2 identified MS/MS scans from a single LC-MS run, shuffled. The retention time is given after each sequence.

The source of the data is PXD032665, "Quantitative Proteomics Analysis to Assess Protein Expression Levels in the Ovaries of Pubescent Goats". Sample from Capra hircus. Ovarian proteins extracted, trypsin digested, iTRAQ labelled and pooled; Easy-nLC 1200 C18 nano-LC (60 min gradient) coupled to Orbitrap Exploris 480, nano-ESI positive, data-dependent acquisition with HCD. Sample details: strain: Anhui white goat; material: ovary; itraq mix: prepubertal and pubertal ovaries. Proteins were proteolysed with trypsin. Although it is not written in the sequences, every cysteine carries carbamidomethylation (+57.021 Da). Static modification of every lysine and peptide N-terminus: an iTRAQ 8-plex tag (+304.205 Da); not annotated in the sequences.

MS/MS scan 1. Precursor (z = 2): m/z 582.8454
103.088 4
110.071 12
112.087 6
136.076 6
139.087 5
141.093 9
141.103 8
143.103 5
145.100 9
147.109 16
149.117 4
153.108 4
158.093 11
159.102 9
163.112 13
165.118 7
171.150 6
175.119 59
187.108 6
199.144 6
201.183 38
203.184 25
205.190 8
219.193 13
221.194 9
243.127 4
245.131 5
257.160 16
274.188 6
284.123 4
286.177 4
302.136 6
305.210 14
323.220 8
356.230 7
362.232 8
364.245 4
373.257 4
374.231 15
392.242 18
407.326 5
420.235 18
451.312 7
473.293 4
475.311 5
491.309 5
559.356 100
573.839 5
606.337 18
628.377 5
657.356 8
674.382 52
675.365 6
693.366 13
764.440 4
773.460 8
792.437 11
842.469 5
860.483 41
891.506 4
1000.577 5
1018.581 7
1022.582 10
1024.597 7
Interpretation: SVN(deam)SVVVR (secure, 99%)
Annotation:
y1 175.119
y2 274.188
y3 373.257
y5 559.356
y6 674.382
y7 773.460
b1 392.242
b2 491.309
b3 606.337
b4 693.366
b5 792.437
b6 891.506
y1-NH3 158.093
y2-NH3 257.160
y3-NH3 356.230
y6-NH3 657.356
b4-H2O 675.365
a1 364.245
a5 764.440
prec-H2O++ 573.839
int. VV-CO 171.150
int. SV 187.108
int. VV 199.144
int. VN(deam)S-H2O 284.123
int. SVV 286.177
int. VN(deam)S 302.136
immonium R-NH3 112.087
whole tag 305.210
tR = 27.9 min

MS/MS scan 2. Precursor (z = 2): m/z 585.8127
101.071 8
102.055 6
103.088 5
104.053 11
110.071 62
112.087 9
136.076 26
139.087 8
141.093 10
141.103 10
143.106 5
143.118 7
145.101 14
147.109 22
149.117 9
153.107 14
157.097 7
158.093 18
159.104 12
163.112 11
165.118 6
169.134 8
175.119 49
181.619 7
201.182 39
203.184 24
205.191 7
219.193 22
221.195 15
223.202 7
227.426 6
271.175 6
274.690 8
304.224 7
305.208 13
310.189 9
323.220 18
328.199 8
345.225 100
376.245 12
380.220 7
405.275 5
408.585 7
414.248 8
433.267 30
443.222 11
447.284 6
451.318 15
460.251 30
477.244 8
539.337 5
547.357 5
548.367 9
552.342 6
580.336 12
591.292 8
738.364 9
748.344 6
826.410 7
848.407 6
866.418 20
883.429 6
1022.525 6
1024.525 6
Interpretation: QFMN(deam)GIR (secure, 99%)
Annotation:
y1 175.119
y3 345.225
y4 460.251
y5 591.292
y6 738.364
b1 433.267
b2 580.336
b4 826.410
b5 883.429
y1-NH3 158.093
y2-NH3 271.175
y3-NH3 328.199
y4-NH3 443.222
a1 405.275
a2 552.342
immonium Q 101.071
immonium M 104.053
immonium R-NH3 112.087
tR = 33.9 min